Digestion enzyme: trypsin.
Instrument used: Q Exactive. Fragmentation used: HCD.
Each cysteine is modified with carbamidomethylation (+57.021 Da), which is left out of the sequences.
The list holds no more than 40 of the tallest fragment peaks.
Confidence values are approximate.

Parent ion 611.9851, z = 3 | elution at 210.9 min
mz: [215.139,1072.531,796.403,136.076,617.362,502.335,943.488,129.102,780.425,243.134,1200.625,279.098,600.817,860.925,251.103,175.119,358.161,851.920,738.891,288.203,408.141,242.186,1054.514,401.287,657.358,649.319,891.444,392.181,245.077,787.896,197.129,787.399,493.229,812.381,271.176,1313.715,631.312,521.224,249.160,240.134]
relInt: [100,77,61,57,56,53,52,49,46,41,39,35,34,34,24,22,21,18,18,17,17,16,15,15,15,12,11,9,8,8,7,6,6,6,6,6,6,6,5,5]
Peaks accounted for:
175.12: y1
288.20: y2
401.29: y3
502.34: y4
617.36: y5
780.43: y6
943.49: y7
1072.53: y8
1200.63: y9
600.82: y9^2+
1313.72: y10
657.36: y10^2+
738.89: y11^2+
796.40: y12^2+
860.93: y13^2+
243.13: b2
358.16: b3
521.22: b4
891.44: b7
1054.51: b8
271.18: y2-NH3
787.40: y12-H2O^2+
787.90: y12-NH3^2+
851.92: y13-H2O^2+
215.14: a2
493.23: a4
242.19: int(LK)
245.08: int(ED)
251.10: int(DY-CO)
279.10: int(DY)
392.18: int(DYL)
408.14: int(EDY)
136.08: Y immonium
Peptide candidates:
- LEDYLKEYYDTILR (99%)
Mods: none
Molecular formula: C85H128N18O27
Calculated monoisotopic mass: 1832.9196 Da
Measured neutral mass: 1832.933 Da